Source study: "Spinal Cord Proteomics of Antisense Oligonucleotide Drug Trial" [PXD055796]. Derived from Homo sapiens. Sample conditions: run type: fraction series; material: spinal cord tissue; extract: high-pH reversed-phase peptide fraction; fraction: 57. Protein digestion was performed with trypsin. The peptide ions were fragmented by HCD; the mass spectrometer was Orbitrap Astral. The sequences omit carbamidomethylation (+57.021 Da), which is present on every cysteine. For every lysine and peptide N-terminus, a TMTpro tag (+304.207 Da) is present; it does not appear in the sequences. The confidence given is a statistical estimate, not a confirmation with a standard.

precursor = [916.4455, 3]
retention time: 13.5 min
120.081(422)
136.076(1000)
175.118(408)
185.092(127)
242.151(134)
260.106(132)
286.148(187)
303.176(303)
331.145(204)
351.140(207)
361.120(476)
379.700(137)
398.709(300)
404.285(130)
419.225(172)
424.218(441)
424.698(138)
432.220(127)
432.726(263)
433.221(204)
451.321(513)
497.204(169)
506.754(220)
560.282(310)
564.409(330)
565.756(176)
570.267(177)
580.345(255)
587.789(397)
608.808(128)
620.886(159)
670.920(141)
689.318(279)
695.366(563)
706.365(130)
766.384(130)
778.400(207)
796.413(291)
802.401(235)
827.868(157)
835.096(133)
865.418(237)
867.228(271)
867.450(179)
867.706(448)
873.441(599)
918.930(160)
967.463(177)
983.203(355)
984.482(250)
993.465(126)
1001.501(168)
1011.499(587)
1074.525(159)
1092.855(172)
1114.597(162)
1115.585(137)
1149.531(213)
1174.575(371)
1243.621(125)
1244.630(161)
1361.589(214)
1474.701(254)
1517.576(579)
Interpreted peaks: y1 (175.118), y2 (303.176), y3 (432.220), y4 (560.282), y5 (689.318), y6 (802.401), y7 (873.441), y8 (1001.501), y9 (1114.597), y10 (1243.621), y12 (1474.701), b2 (580.345), b3 (695.366), b4 (796.413), b6 (1011.499), b7 (1174.575), y2-NH3 (286.148), y8-NH3 (984.482), y16-H2O++ (967.463), b4-H2O (778.400), int(LQ) (242.151), int(VC) (260.106), int(VCA) (331.145), F immonium (120.081), Y immonium (136.076), y10 M+1 (1244.630)
Peptide call: FQDTSQYVCAELQALEQEQR [very high, 99%]
Monoisotopic mass: 2746.3193 Da | Share of listed intensity explained: 47% | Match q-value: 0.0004 | Precursor neutral mass: 2746.315 Da | Residues whose order the peaks leave open: F1-Q2, S5-Q6, C9-A10